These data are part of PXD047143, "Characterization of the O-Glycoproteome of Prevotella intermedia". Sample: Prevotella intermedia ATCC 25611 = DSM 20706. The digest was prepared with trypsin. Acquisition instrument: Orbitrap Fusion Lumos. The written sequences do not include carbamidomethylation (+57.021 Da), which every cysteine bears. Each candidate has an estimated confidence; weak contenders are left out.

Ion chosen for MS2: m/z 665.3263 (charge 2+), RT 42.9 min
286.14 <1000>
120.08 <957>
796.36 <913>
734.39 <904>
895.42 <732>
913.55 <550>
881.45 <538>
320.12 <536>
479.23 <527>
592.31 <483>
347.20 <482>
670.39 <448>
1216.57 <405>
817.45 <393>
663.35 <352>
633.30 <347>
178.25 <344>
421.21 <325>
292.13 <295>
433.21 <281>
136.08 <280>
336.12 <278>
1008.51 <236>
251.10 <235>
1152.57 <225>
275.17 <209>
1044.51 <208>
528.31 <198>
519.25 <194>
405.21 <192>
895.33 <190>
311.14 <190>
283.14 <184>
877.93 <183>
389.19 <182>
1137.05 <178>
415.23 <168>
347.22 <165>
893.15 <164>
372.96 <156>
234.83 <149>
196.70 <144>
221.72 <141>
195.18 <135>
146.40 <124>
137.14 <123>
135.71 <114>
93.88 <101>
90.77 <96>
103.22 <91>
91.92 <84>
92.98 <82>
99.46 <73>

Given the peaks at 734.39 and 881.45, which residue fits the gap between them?
The difference is 147.06, which corresponds to phenylalanine (F), residue mass 147.07.

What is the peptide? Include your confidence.
1. IGDYFAALGM(+15.99)AGK 99%

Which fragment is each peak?
275.17 (y(3)); 479.23 (y(5)); 592.31 (y(6)); 663.35 (y(7)); 734.39 (y(8)); 881.45 (y(9)); 1216.57 (y(12)); 286.14 (b(3)); 415.23 (y(5)-CH4SO); 528.31 (y(6)-CH4SO); 670.39 (y(8)-CH4SO); 817.45 (y(9)-CH4SO); 1152.57 (y(12)-CH4SO); 336.12 (internal GDY); 389.19 (internal ALGM(+15.99)); 120.08 (immonium F); 136.08 (immonium Y)